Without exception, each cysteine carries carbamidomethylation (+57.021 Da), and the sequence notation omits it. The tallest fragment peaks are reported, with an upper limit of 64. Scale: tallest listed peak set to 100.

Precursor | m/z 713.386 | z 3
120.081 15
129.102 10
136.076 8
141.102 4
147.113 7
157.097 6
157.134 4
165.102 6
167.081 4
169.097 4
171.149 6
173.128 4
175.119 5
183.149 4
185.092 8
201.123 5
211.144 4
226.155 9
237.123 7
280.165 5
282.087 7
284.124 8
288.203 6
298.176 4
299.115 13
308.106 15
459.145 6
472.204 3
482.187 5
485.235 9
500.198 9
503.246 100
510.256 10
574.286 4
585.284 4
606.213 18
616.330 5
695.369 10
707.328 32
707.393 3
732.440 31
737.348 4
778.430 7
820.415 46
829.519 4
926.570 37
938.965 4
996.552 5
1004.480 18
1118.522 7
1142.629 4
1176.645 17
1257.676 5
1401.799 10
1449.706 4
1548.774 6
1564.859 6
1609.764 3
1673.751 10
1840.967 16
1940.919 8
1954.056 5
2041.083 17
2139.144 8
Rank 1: PSLFEYPKPTTVATTTSAVK 0.90
PTMs: none | Chemical formula: C98H156N22O31 | Calculated monoisotopic mass: 2137.1307 Da | Matched intensity: 23% | Observed mass: 2137.136 Da | Order taken from the database: F4-E5, P7-K8, P9-V12, T14-V19
Fragment annotation: 2041.083: y19; 1176.645: y12; 1840.967: y17; 120.081: Imm-F; 129.102: y1-H2O; 1401.799: y14; 185.092: b2; 136.076: Imm-Y; 778.430: y8; 147.113: y1; 1564.859: y15; 157.097: a2; 1954.056: y18; 280.165: b3-H2O; 298.176: b3; 737.348: b6; 574.286: b5; 167.081: b2-H2O; 707.393: y7

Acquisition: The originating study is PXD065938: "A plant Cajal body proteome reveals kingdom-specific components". The material is from Nicotiana benthamiana. Sample details: material: leaf nuclear fractions and isolated Cajal bodies; extract: fluorescence-activated sorted nuclei and particles, crosslink reversed; method: label-free, Orbitrap Exploris 480, top20 HCD; pooled peak list. Proteolytic enzyme: trypsin. Where isotope peaks gave a fragment's charge, it was converted to its singly charged m/z.